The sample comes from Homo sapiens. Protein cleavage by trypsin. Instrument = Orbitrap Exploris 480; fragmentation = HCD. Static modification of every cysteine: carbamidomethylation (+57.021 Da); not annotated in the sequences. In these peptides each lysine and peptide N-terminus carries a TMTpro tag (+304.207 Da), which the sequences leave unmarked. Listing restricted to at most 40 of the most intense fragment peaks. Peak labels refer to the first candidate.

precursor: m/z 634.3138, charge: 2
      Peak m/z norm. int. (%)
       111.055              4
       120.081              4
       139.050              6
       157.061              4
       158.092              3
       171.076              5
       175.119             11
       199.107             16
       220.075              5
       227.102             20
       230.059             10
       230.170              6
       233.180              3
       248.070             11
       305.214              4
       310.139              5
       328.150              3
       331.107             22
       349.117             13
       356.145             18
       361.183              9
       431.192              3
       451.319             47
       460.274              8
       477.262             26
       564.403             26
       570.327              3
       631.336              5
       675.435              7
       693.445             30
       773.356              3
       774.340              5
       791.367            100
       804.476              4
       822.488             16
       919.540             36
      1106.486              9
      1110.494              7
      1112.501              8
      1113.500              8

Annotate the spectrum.
imm(F) = 120.081; y1-NH3 = 158.092; y1 = 175.119; whole tag = 305.214; y3 = 361.183; int PGFE = 431.192; b2 = 477.262; b4 = 631.336; y7-H2O = 773.356; y7-NH3 = 774.340; y7 = 791.367

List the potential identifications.
GDPGFEGER
Chance of being right: 0.99
Alternative assignments: none close

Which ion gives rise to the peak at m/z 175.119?
It is y1 at m/z 175.119: the last residue (R), charge 1+.

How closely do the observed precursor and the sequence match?
Since the calculated m/z is 634.3155, the error works out to -2.7 ppm.

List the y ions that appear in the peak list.
y1, y3 and y7.

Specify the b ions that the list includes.
b2 and b4.